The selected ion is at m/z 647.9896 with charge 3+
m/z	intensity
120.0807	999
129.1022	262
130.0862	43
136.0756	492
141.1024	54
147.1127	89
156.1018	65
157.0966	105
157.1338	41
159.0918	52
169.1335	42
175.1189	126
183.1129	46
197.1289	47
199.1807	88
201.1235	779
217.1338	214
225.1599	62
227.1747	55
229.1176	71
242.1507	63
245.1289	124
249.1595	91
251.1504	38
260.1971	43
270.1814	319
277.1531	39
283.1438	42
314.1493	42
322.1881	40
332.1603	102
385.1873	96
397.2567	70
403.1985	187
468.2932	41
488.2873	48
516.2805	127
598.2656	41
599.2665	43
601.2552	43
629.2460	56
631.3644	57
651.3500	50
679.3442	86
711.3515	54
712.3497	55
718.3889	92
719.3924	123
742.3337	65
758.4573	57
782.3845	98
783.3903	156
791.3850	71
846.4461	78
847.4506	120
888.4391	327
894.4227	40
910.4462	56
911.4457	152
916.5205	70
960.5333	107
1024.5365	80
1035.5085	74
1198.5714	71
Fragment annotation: [(120.0807, "F immonium"), (201.1235, "a2+"), (136.0756, "Y immonium"), (888.4391, "y7+"), (129.1022, "y1-H2O+"), (217.1338, "int. PF-CO"), (403.1985, "int. PFSA"), (516.2805, "int. PFSAI"), (245.1289, "int. PF"), (332.1603, "int. PFS"), (249.1595, "int. IY-CO"), (147.1127, "y1+"), (679.3442, "int. PFSAIY"), (1035.5085, "y8+"), (1198.5714, "y9+"), (791.3850, "y6+"), (229.1176, "b2+"), (397.2567, "y3+"), (742.3337, "int. PC(cam)YAHL"), (629.2460, "int. PC(cam)YAH"), (130.0862, "y1-NH3+"), (260.1971, "y2+"), (314.1493, "int. PFS-H2O"), (468.2932, "y4+"), (277.1531, "int. IY"), (251.1504, "int. HL")]
Likeliest peptide: DIPFSAIYFPC(cam)YAHLK
Probability: 99%
PTMs: carbamidomethylation on C11
Backbone bonds with an ion: 9 of 15
Likely co-fragmented peptide: GVILQALEM(ox)FR (2+, m/z 646.85): b2+ 157.0966, y1+ 175.1189, b3+ 270.1814, y2+ 322.1881, y4+ 598.2656, y5+ 711.3515, y6+ 782.3845, y7+ 910.4462

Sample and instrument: Organism: Gallus gallus. Culture cell pellets washed in PBS, lysed in SDS buffer, SDS-PAGE with in-gel trypsin digestion, C18 stage-tip cleanup; label-free LC-MS/MS on Orbitrap; protein-SIP analysis with Sipros4. Conditions of this sample: material: enrichment culture cell pellet from caecal digesta; treatment: 13C-labelled myo-inositol, 1 mM; dose: 1 mM; time: 8 hour incubation; medium: anaerobic minimal medium, 39 °C. Protein digestion was performed with trypsin. MS instrument: Q Exactive HF | fragmentation: HCD.